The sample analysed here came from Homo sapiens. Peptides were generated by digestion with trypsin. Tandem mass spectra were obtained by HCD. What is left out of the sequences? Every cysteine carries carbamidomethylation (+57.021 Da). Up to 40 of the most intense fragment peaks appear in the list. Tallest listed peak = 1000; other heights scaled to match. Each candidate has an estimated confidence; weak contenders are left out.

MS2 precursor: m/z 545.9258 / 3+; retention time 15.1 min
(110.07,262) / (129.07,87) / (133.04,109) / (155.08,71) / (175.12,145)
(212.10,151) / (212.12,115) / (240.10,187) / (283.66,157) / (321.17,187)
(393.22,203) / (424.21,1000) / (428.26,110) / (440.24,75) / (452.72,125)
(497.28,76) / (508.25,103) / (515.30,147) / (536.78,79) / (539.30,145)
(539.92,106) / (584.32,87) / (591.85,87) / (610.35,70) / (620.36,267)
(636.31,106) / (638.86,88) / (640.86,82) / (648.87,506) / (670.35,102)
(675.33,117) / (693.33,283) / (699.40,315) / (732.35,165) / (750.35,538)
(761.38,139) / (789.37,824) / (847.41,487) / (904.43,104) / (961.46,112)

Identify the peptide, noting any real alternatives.
RASLSCGGPGGQDFAR (confidence 0.99)

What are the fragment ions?
* 133.04 = immonium C(cam)
* 155.08 = internal GP
* 175.12 = y1
* 212.10 = internal GGP
* 393.22 = y3
* 424.21 = y8++
* 428.26 = b4
* 452.72 = y9++
* 497.28 = b5-H2O
* 508.25 = y4
* 515.30 = b5
* 539.92 = parent-H2O+++
* 636.31 = y5
* 675.33 = b6
* 693.33 = y6
* 732.35 = b7
* 750.35 = y7
* 761.38 = a8
* 789.37 = b8
* 847.41 = y8
* 904.43 = y9
* 961.46 = y10